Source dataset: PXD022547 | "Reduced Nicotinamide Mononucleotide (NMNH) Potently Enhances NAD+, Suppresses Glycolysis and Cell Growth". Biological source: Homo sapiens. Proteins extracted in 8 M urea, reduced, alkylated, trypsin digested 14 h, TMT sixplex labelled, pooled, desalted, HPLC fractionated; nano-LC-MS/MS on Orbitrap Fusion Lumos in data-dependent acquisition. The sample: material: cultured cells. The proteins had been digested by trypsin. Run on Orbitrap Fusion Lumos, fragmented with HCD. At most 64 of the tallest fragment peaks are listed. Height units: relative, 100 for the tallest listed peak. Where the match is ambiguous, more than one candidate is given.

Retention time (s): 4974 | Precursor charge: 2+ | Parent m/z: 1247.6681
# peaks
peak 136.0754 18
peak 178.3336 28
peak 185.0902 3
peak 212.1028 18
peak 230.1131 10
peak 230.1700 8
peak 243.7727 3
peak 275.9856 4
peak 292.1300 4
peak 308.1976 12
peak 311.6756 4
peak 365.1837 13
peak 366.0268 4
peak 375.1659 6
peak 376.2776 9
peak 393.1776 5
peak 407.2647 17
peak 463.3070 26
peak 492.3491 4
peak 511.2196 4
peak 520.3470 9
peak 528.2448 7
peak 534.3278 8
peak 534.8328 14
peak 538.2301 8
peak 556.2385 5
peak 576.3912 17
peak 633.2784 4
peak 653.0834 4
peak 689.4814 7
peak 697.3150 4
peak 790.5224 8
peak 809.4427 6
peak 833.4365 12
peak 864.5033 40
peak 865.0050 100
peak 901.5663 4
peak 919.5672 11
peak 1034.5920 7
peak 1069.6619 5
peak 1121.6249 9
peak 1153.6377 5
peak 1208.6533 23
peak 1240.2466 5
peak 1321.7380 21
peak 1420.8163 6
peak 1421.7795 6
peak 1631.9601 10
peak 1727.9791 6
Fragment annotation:
- 376.2776: y1 +K[TMT6plex]
- 463.3070: y2 +S
- 576.3912: y3 +I
- 689.4814: y4 +L
- 790.5224: y5 +T
- 919.5672: y6 +E
- 1034.5920: y7 +D
- 1121.6249: y8 +S
- 1208.6533: y9 +S
- 1321.7380: y10 +L
- 1420.8163: y11 +V
- 1727.9791: y14 +PPL
- 864.5033: y14 2+
- 230.1131: b3 +TAG
- 393.1776: b4 +Y
- 556.2385: b5 +Y
- 212.1028: b3-H2O
- 375.1659: b4-H2O
- 538.2301: b5-H2O
- 365.1837: a4
- 528.2448: a5
- 292.1300: int(AGY)
- 308.1976: int(PPL)
- 407.2647: int(PPLV)
- 520.3470: int(PPLVL)
- 136.0754: Imm-Y
- 230.1700: intact tag
Proposed peptides:
1. TAGYYPNPPLVLSSDETLISK[TMT6plex] - high, 99%
Modified residues: a TMT 6/10/11-plex tag on K21 | Molecular formula: C111[13C]4H181N24[15N]O36 | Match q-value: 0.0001 | Protein match: 5'-nucleotidase domain-containing protein 1 (NT5DC1, Q5TFE4) | Residues: 435-455